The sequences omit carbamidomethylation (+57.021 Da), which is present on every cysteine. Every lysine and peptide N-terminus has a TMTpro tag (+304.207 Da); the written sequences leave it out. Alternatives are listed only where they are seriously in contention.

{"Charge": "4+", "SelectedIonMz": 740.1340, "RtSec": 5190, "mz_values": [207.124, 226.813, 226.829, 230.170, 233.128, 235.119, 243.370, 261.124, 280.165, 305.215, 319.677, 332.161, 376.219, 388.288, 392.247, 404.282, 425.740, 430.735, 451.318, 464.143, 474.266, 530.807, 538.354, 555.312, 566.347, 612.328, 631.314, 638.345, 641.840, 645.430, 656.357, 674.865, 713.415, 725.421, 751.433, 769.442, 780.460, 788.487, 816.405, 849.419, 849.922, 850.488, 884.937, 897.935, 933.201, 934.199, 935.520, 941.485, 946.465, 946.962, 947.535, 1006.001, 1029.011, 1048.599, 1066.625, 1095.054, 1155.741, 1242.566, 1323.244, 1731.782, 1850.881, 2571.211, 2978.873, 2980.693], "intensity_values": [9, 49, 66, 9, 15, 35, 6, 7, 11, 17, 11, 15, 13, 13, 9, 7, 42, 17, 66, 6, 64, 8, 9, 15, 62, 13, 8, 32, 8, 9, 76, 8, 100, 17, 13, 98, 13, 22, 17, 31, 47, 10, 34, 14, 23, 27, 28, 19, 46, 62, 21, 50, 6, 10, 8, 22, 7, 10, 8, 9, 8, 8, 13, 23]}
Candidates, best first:
- SYTLPSLPYAYDALEPHFDK plus a sodium ion in place of a proton (+21.982 Da), site not determined: highly likely, 90%
Neutral mass: 2956.507 Da
Annotated peaks: {"207.124": "internal PH-CO", "233.128": "internal PY-CO", "235.119": "internal PH", "261.124": "internal PY", "305.215": "whole tag", "332.161": "internal PYA", "392.247": "b1", "425.740": "y4++", "451.318": "y1", "474.266": "y5++", "555.312": "b2", "566.347": "y2", "631.314": "y13+++", "638.345": "b3-H2O", "656.357": "b3", "713.415": "y3", "751.433": "b4-H2O", "769.442": "b4", "816.405": "y11++", "850.488": "y4", "897.935": "y12++", "935.520": "b6-H2O", "946.465": "y13++", "946.962": "y13++ M+1", "947.535": "y5", "1048.599": "b7-H2O", "1066.625": "b7", "1095.054": "y16++"}

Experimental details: The protein sample was treated with trypsin for digestion. Data were collected on Orbitrap Fusion Lumos.